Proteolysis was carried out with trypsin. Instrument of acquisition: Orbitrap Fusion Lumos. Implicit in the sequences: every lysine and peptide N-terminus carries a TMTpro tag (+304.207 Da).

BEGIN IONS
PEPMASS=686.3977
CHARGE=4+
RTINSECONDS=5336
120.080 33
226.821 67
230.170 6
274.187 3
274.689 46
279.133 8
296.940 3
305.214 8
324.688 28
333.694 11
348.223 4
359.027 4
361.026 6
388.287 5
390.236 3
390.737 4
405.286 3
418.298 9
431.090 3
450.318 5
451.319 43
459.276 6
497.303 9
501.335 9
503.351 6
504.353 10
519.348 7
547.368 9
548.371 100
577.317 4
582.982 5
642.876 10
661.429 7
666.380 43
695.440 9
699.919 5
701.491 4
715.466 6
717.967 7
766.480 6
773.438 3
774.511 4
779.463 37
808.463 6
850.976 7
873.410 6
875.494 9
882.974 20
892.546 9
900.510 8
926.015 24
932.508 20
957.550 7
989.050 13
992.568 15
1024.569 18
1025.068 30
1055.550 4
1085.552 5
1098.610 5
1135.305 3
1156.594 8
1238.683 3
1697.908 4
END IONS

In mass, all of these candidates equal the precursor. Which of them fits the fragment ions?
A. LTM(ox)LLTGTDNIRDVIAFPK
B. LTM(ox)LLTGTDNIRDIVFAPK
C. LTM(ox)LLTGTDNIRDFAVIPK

The answer is A. Matches among the b and y ions: 17 for A, 13 for B and 11 for C.

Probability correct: 0.99
Peak assignments:
imm. F 120.08
y2 2+ 274.69
whole tag 305.21
y3 2+ 348.22
b1 418.30
y1 451.32
b2-H2O 501.34
b2 519.35
y2 548.37
b3 666.38
y3 695.44
b4-CH4SO 715.47
y4 766.48
b4 779.46
y13 2+ 875.49
b13 2+ 882.97
b5 892.55
y14 2+ 926.02
b14 2+ 932.51
b15 2+ 989.05
b16 2+ 1024.57
b16 2+ isotope 1025.07